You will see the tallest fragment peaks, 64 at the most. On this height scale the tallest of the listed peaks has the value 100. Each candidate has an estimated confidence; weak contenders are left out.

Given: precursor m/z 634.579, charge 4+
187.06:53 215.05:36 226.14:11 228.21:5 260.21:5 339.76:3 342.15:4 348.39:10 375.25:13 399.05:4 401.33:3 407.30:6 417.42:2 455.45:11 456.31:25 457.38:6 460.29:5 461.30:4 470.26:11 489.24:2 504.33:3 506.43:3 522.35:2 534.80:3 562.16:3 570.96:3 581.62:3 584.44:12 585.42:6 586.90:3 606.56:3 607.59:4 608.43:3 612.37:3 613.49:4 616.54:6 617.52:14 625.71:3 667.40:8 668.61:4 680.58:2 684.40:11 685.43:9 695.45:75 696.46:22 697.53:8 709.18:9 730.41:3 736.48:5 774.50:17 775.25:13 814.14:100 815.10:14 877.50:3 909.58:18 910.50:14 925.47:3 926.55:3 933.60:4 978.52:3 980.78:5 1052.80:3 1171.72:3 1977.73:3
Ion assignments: 456.31 y4; 399.05 y7²⁺; 709.18 y13²⁺; 814.14 y15²⁺; 774.50 y21³⁺; 215.05 b2; 684.40 b6; 909.58 b8; 455.45 b8²⁺; 342.15 y3-NH3; 925.47 y8-H2O; 187.06 a2; 978.52 a9; 667.40 b6-NH3 or y18³⁺; 457.38 y4 13C
Assignment: DVPKPM(ox)PQPIDSSSPFPKDPALR
ID confidence: 0.98
Modified residues: oxidation on M6; Elemental formula: C113H179N29O35S; Calculated monoisotopic mass: 2534.2839 Da; Bond coverage: 6 of 22; Species: Rattus norvegicus; Measured neutral mass: 2534.287 Da

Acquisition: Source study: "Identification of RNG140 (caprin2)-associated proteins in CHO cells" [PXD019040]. Organism: Rattus norvegicus. Experimental condition: strain: CHO; material: cells; genotype: stable expression of RNG140-GFP; treatment: anti-GFP immunoprecipitation; extract: immunoprecipitate, in-gel trypsin digest. The protease used was trypsin. Note that the instrument was LTQ Orbitrap Elite. Fragment masses are of low resolution, good to about 0.5 m/z.